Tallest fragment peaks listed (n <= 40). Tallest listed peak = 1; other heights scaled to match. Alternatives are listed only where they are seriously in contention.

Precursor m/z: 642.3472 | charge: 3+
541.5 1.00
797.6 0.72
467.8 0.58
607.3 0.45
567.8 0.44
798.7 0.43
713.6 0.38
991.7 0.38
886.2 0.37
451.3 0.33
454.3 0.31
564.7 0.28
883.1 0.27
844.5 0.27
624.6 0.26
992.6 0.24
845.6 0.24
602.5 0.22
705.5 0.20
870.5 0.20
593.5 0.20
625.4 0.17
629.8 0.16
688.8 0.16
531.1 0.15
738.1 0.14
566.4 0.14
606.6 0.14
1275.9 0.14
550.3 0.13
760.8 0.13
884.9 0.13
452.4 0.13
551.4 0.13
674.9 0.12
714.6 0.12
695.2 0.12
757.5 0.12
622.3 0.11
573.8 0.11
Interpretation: [TMTpro]-TFPFHFMFDK[TMTpro] - confident
Chemical formula: C82[13C]14H135N15[15N]4O20S
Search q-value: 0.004
Source protein: Guanylate cyclase soluble subunit alpha-1 (GUCY1A1, Q02108)
Position in protein: 285-294
Organism: Homo sapiens
Measured neutral mass: 1924.020 Da
Stretches of unproven order: F2-P3
Assignments:
mz,ion
451.3,y1
452.4,y1 iso1
467.8,b5^2
541.5,b6^2
564.7,y6^2
566.4,y2
713.6,y3
714.6,y3 iso1
738.1,b9^2
760.8,y9^2
797.6,b4
798.7,b4 iso1
844.5,y4
991.7,y5
992.6,y5 iso1
1275.9,y7

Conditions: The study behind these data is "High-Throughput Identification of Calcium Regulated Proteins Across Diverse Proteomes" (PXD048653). The sample derives from Homo sapiens. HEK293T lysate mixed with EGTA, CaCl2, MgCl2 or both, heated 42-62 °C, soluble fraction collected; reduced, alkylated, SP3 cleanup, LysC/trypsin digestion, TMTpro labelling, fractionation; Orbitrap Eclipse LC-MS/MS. Sample details: strain: HEK293T; material: cell lysate, soluble fraction after heating; treatment: thermal gradient 42-62 °C (PISA). The digest was prepared with trypsin. Run on Orbitrap Eclipse, fragmented with CID. The fragment scans are low resolution (about ±0.5 m/z).